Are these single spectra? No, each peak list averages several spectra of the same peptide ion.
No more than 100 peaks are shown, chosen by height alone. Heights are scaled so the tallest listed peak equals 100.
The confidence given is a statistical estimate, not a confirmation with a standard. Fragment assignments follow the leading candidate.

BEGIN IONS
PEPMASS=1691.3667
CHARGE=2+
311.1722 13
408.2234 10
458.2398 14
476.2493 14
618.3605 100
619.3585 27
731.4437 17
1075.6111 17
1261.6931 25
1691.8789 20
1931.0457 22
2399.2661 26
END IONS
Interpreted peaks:
- 408.22: y3 +NFK
- 618.36: y5 +PL
- 731.44: y6 +L
- 1075.61: y9 +SEK
- 1261.69: y10 +W
- 1931.05: y16
- 476.25: b4
- 458.24: b4-H2O
- 619.36: y5 isotope
Best candidate: FLNTLYTMGPSPEPNMTILWSEKLPLNFK (90%)
Formula: C158H241N35O43S2 | Calculated monoisotopic mass: 3380.7189 Da | Intensity explained: 81% | Taxon: Escherichia coli | Order taken from the database: F1-T4, L5-E13, P14-L19, S21-K23, P25-L26, N27-K29

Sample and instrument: This one is from Escherichia coli. Fragmentation by HCD.